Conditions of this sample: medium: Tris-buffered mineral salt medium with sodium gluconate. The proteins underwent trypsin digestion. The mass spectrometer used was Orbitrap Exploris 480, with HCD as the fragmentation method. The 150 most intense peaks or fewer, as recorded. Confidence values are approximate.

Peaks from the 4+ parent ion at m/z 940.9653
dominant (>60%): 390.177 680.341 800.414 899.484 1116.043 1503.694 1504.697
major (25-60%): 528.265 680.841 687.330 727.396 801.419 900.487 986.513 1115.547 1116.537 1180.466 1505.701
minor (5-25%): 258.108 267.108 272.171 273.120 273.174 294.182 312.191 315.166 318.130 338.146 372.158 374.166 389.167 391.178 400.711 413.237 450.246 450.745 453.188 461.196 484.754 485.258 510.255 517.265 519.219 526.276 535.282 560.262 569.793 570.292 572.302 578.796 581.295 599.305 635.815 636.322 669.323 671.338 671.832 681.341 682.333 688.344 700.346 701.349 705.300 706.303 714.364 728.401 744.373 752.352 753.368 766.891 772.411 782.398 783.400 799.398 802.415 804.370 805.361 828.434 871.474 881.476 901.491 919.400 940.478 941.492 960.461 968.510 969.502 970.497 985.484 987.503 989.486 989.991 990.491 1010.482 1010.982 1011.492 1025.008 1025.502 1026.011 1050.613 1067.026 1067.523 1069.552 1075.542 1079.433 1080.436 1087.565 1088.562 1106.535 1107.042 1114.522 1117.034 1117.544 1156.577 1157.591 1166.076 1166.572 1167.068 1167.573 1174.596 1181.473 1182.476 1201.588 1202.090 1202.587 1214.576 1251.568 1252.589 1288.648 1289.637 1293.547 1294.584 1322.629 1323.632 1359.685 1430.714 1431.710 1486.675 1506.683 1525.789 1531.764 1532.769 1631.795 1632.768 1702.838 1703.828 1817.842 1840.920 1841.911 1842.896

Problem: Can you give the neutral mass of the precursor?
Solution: Computed: 3759.832 Da. Method: (m/z − 1.00728) × 4.

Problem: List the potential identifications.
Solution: KADGSLDLVSTSNAATPLTTDAKPLLTC[+57.0215]DVWEHAY
Est. probability: 99%

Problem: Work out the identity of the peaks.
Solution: 390.177 [y3+], 519.219 [y4+], 705.300 [y5+], 804.370 [y6+], 919.400 [y7+], 1079.433 [y8+], 1180.466 [y9+], 1293.547 [y10+], 1503.694 [y12+], 752.352 [y12++], 1631.795 [y13+], 1702.838 [y14+], 1817.842 [y15+], 1010.482 [y17++], 1067.026 [y18++], 1115.547 [y19++], 1166.076 [y20++], 1201.588 [y21++], 1025.502 [y28+++], 315.166 [b3+], 572.302 [b6+], 687.330 [b7+], 800.414 [b8+], 400.711 [b8++], 899.484 [b9+], 450.246 [b9++], 986.513 [b10+], 1087.565 [b11+], 1174.596 [b12+], 1288.648 [b13+], 1359.685 [b14+], 680.341 [b14++], 1430.714 [b15+], 1531.764 [b16+], 1106.535 [y19-H2O++], 669.323 [b7-H2O+], 782.398 [b8-H2O+], 881.476 [b9-H2O+], 968.510 [b10-H2O+], 484.754 [b10-H2O++], 1069.552 [b11-H2O+], 535.282 [b11-H2O++], 1156.577 [b12-H2O+], 578.796 [b12-H2O++], 635.815 [b13-H2O++], 671.338 [b14-H2O++], 671.832 [b14-NH3++], 267.108 [int. EH], 273.120 [int. SNA], 294.182 [int. TPL-H2O], 312.191 [int. TPL], 318.130 [int. TTD], 338.146 [int. EHA], 374.166 [int. TSNA], 389.167 [int. TTDA], 413.237 [int. TPLT], 453.188 [int. WEH], 528.265 [int. PLTTD], 599.305 [int. PLTTDA], 391.178 [y3+ isotope], 450.745 [b9++ isotope], 485.258 [b10-H2O++ isotope], 636.322 [b13-H2O++ isotope], 680.841 [b14++ isotope], 681.341 [b14++ 2nd isotope], 706.303 [y5+ isotope], 801.419 [b8+ isotope], 900.487 [b9+ isotope], 901.491 [b9+ 2nd isotope], 1010.982 [y17++ isotope], 1011.492 [y17++ 2nd isotope], 1067.523 [y18++ isotope], 1080.436 [y8+ isotope], 1088.562 [b11+ isotope], 1107.042 [y19-H2O++ isotope], 1116.043 [y19++ isotope], 1116.537 [y19++ 2nd isotope], 1117.034 [y19++ 3rd isotope], 1166.572 [y20++ isotope], 1167.068 [y20++ 2nd isotope], 1167.573 [y20++ 3rd isotope], 1181.473 [y9+ isotope], 1182.476 [y9+ 2nd isotope], 1202.090 [y21++ isotope], 1202.587 [y21++ 2nd isotope], 1431.710 [b15+ isotope], 1504.697 [y12+ isotope], 1505.701 [y12+ 2nd isotope], 1532.769 [b16+ isotope], 1703.828 [y14+ isotope]

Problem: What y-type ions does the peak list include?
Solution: y3, y4, y5, y6, y7, y8, y9, y10, y12, y13, y14, y15, y17, y18, y19, y20, y21 and y28.

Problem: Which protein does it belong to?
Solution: Superoxide dismutase (sodB, Q1LR01), residues 129 to 163.